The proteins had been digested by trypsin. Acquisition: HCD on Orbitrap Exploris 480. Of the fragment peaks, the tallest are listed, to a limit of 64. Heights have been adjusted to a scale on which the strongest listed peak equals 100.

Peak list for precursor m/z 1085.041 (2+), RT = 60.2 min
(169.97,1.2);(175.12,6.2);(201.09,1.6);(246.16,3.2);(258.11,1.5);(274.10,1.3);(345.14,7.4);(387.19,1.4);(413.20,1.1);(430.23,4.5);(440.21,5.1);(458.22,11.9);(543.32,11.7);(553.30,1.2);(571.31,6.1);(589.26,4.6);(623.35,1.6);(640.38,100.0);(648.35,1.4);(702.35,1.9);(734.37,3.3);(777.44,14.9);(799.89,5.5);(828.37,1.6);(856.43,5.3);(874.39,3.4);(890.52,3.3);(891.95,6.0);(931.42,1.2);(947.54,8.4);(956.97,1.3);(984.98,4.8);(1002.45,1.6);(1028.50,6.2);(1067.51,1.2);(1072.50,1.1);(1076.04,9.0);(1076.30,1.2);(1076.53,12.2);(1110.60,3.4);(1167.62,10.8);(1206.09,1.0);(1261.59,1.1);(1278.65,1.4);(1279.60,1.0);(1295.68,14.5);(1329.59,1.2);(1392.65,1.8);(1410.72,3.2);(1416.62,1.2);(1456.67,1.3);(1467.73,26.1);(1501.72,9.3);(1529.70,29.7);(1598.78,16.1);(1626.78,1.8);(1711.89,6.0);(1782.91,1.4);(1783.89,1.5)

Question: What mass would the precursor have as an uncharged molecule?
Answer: 2168.067 Da, which is the difference m/z − 1.00728 multiplied by 2.

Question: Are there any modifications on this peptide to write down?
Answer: None to report.

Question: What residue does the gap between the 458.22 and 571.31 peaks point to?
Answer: The step is 113.09; leucine or isoleucine (L/I) has residue mass 113.08 and matches it.

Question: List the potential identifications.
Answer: ISGEALMGDQGYGLHPPTVAR (prob. 99%)

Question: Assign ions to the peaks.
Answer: y1 (175.12); internal EA (201.09); y2 (246.16); internal GEA (258.11); internal SGE (274.10); internal SGEA (345.14); b4 (387.19); a5 (430.23); b5-18 (440.21); b5 (458.22); y5 (543.32); b6-18 (553.30); b6 (571.31); y6-17 (623.35); y6 (640.38); y12^2 (648.35); b7 (702.35); y14^2 (734.37); y7 (777.44); y15^2 (799.89); y16^2 (856.43); b9 (874.39); y8 (890.52); y17^2 (891.95); y9 (947.54); y19^2 (984.98); b10 (1002.45); y20^2 (1028.50); precursor-18^2 (1076.04); precursor-17^2 (1076.53); y10 (1110.60); y11 (1167.62); y12-17 (1278.65); y12 (1295.68); b14 (1392.65); y13 (1410.72); y14 (1467.73); a15 (1501.72); b15 (1529.70); y15 (1598.78); b16 (1626.78); y16 (1711.89); y17 (1782.91)